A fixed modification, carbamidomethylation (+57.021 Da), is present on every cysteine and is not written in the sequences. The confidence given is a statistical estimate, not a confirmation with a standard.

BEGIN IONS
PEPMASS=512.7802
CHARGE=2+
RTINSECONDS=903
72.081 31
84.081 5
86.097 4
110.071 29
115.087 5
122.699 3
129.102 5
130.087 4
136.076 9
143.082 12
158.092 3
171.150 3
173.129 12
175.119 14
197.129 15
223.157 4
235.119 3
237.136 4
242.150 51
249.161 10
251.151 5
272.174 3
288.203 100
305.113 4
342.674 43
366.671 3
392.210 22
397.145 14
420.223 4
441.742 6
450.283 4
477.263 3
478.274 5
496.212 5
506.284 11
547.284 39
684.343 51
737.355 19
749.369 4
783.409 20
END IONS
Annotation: y1 +R 175.119 | y2 +L 288.203 | y5 +GSD 547.284 | y6 +H 684.343 | y6++ 342.674 | y7 +V 783.409 | y7++ 392.210 | y8++ +V 441.742 | y9++ +A 477.263 | b2 +AA 143.082 | b3 +V 242.150 | b5 +VH 478.274 | b8 +GSD 737.355 | y1-NH3 158.092 | a2 115.087 | a5 450.283 | int. VH 237.136 | int. HGSD 397.145 | Imm-V 72.081 | Imm-L/I 86.097 | Imm-H 110.071
Sequence: AAVVHGSDLR
Posterior probability: 99%
Elemental formula: C43H73N15O14
Calculated monoisotopic mass: 1023.5461 Da
Mass error: -0.3 ppm
Share of listed intensity explained: 81%
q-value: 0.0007
Observed mass: 1023.546 Da

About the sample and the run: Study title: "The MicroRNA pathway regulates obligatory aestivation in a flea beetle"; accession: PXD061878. The sample originates from Psylliodes chrysocephalus. Conditions of this sample: material: whole body, adult females (pool of 4). The sample was digested using trypsin. Fragmentation was carried out by HCD, with Q Exactive as the instrument.